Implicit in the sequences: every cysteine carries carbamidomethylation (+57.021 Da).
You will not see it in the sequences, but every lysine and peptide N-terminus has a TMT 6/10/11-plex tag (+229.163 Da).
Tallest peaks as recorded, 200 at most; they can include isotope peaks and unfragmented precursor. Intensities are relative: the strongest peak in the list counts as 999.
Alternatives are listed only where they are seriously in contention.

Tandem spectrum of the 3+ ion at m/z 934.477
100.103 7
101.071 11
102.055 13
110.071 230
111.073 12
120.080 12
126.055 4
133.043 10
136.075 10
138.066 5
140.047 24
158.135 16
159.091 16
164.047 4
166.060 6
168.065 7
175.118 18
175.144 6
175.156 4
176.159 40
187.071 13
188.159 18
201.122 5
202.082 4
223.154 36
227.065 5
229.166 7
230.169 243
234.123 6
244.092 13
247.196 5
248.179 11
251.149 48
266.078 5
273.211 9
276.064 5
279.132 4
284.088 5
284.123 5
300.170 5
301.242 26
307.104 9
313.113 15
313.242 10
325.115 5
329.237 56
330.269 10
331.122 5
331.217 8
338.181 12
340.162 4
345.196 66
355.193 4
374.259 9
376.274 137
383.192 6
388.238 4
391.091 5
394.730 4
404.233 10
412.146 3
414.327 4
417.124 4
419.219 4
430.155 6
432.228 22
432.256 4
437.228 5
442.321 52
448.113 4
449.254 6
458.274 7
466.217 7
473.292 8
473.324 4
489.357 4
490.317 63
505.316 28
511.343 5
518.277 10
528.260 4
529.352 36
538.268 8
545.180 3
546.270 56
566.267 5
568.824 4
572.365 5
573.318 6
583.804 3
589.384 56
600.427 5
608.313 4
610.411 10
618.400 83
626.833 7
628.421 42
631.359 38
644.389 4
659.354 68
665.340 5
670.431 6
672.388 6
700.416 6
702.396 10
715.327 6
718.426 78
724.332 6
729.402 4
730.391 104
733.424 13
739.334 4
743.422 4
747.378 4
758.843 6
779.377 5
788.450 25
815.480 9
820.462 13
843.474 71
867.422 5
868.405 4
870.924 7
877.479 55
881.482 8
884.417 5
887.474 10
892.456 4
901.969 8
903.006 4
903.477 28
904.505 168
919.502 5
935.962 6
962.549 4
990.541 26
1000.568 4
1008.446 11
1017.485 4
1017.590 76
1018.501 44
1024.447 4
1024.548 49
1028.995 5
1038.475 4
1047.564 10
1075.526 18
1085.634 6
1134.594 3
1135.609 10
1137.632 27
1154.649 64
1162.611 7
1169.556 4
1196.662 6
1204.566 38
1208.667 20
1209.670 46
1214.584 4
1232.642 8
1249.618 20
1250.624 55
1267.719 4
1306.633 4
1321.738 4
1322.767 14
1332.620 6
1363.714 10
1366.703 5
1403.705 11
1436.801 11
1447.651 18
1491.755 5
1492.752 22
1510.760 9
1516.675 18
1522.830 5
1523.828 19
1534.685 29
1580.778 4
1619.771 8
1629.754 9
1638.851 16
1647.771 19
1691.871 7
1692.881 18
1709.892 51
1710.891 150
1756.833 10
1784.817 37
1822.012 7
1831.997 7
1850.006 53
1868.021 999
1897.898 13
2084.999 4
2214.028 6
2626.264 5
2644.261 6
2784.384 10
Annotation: 101.071 is immonium Q; 102.055 is immonium E; 110.071 is immonium H; 111.073 is immonium H iso1; 133.043 is immonium C(cam); 159.091 is immonium W; 230.169 is cleaved tag; 301.242 is a(1)+; 313.113 is int QN[+0.9840]S-H2O; 329.237 is b(1)+; 331.122 is int QN[+0.9840]S; 338.181 is int SIH; 376.274 is y(1)+; 391.091 is int CDD; 414.327 is a(2)+; 417.124 is int DDGE; 430.155 is int DGEQ; 437.228 is int HLW; 442.321 is b(2)+; 448.113 is int CDDG; 473.292 is y(2)-NH3+; 490.317 is y(2)+; 511.343 is b(3)-H2O+; 529.352 is b(3)+; 566.267 is int HLWE; 568.824 is y(7)-H2O++; 589.384 is y(3)+; 600.427 is a(4)+; 610.411 is b(4)-H2O+; 628.421 is b(4)+; 700.416 is y(4)-H2O+; 718.426 is y(4)+; 788.450 is b(5)+; 887.474 is y(5)-NH3+; 892.456 is y(13)++; 903.477 is b(6)+; 904.505 is y(5)+; 1000.568 is y(6)-NH3+; 1017.590 is y(6)+; 1018.501 is b(7)+; 1075.526 is b(8)+; 1154.649 is y(7)+; 1204.566 is b(9)+; 1267.719 is y(8)+; 1332.620 is b(10)+; 1447.651 is b(11)+; 1516.675 is b(12)-H2O+; 1534.685 is b(12)+; 1619.771 is a(13)+; 1629.754 is b(13)-H2O+; 1647.771 is b(13)+; 1756.833 is a(14)+; 1784.817 is b(14)+; 1897.898 is b(15)+
Match: VISVCDDGEQN[+0.9840]SIHLWEVNK
Estimated probability: 0.60
Other possibilities: VISVCDDGEQ[+0.9840]NSIHLWEVNK (prob. 0.40)
Protein's organism: Nematostella vectensis
Observed mass: 2800.409 Da

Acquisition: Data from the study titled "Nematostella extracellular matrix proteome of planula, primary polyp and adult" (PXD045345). organism=Nematostella vectensis. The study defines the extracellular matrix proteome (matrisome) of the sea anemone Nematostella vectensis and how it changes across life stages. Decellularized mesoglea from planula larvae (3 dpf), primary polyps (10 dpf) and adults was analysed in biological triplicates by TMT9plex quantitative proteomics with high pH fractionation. Experimental condition: material: decellularized mesoglea (extracellular matrix). The proteins had been digested by trypsin. Instrument = Q Exactive.